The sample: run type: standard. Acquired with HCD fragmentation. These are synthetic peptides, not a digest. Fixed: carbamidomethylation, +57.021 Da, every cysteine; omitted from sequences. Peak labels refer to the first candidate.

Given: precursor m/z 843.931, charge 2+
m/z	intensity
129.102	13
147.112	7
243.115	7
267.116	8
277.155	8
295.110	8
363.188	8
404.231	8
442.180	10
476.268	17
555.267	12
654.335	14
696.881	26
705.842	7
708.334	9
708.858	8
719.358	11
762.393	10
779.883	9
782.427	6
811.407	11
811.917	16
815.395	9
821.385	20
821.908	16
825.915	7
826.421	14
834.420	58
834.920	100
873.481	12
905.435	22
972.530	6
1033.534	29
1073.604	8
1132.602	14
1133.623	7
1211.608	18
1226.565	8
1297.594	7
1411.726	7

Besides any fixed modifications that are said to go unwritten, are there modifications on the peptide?
No, none to report.

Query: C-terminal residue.
Lysine (K)

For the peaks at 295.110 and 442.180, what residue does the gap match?
The match is phenylalanine (F): gap 147.070, residue mass 147.068.

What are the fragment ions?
[(129.102, "y1-H2O"), (147.112, "y1"), (267.116, "a2"), (295.110, "b2"), (363.188, "y3"), (442.180, "b3"), (476.268, "y4"), (555.267, "b4"), (654.335, "b5"), (696.881, "y11^2"), (719.358, "y6"), (762.393, "y12^2"), (782.427, "b6"), (834.920, "parent-H2O^2"), (905.435, "y7"), (1033.534, "y8"), (1132.602, "y9"), (1211.608, "b9"), (1411.726, "b11")]

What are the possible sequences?
1. YMFLVKWQDLSEK, 99%

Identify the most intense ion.
The peak at m/z 834.920 comes from parent-H2O^2, that is, the whole peptide after loss of water.

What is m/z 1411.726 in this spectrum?
What appears at m/z 1411.726 is b11, namely the first 11 residues (YMFLVKWQDLS), charge 1+.